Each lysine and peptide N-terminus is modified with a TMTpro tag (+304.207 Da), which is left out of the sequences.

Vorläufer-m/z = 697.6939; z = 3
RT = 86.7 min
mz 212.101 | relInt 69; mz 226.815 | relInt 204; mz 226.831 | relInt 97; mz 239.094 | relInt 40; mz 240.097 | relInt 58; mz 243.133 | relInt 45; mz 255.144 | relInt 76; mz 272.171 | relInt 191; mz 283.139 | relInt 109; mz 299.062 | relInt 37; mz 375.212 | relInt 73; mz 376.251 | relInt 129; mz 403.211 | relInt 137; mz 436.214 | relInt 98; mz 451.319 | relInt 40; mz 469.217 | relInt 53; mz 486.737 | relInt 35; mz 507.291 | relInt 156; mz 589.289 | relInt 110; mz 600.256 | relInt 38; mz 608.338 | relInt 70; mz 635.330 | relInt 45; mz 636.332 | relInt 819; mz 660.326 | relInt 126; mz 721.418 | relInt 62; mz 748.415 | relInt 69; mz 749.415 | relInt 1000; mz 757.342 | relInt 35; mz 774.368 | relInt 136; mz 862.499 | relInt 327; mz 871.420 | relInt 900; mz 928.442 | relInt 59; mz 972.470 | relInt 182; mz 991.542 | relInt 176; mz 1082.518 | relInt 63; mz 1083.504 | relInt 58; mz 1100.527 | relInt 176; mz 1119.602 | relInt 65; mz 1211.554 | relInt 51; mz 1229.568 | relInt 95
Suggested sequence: AMELLEQTPNAWMPR - 0.99
Elemental formula: C86[13C]7H148N22[15N]2O26S2; Mass error: -0.7 ppm; Explained intensity: 89%; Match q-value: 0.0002; Protein's organism: Bdellovibrio bacteriovorus
Ion assignments: 212.10 PN internal | 243.13 EL internal | 255.14 y2-NH3 | 272.17 y2 | 283.14 PNA internal | 376.25 b1 | 403.21 y3 | 436.21 y7++ | 469.22 PNAW internal | 486.74 y8++ | 507.29 b2 | 589.29 y4 | 600.26 PNAWM internal | 608.34 a3 | 636.33 b3 | 660.33 y5 | 721.42 a4 | 749.42 b4 | 757.34 y6-NH3 | 774.37 y6 | 862.50 b5 | 871.42 y7 | 972.47 y8 | 991.54 b6 | 1082.52 y9-H2O | 1083.50 y9-NH3 | 1100.53 y9 | 1119.60 b7 | 1211.55 y10-H2O | 1229.57 y10

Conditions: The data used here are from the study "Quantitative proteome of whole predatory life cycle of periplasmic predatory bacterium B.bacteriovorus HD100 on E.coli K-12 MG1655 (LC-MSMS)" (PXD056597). Origin (species): Bdellovibrio bacteriovorus HD100. Sample conditions: strain: HD100 and K-12 MG1655; material: cell pellet; genotype: wild type; medium: Ca/HEPES buffer. Digestion enzyme: trypsin. Measured on Orbitrap Fusion Lumos.